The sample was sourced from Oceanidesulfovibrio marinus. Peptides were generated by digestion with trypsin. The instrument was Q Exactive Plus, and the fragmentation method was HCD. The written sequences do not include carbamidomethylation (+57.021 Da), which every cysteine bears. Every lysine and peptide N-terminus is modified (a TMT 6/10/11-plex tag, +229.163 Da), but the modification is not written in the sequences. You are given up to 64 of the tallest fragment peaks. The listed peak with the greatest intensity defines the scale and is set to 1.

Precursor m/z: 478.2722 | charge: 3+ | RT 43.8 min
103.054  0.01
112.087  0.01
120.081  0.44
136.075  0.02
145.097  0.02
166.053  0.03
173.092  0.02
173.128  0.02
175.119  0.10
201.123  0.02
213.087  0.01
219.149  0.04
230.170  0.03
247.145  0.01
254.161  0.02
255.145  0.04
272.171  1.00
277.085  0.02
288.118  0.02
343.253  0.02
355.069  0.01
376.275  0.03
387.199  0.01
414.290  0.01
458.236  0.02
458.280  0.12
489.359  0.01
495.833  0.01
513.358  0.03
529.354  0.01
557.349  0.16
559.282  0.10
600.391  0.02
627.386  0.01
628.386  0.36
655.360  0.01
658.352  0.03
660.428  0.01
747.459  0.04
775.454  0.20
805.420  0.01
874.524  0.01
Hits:
1) LDVAFVTADPR (confident)
Explained intensity: 93%
Cleavages seen: 10 of 10
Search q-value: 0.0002
Taxon: Oceanidesulfovibrio marinus
Observed mass: 1431.795 Da
Order not shown by the fragments: none
Fragment ions:
- 272.171: y2
- 120.081: immonium F
- 628.386: b4
- 775.454: b5
- 557.349: b3
- 458.280: b2
- 175.119: y1
- 559.282: y5
- 219.149: int FV-CO
- 255.145: y2-NH3
- 747.459: a5
- 658.352: y6
- 230.170: cleaved tag
- 201.123: int VT
- 343.253: b1
- 600.391: a4
- 458.236: y4
- 145.097: int TA-CO
- 173.092: int TA
- 254.161: y2-H2O
- 173.128: int VT-CO
- 288.118: int TAD
- 805.420: y7
- 247.145: int FV
- 529.354: a3
- 387.199: y3
- 213.087: int DP
- 874.524: b6
- 112.087: immonium R-NH3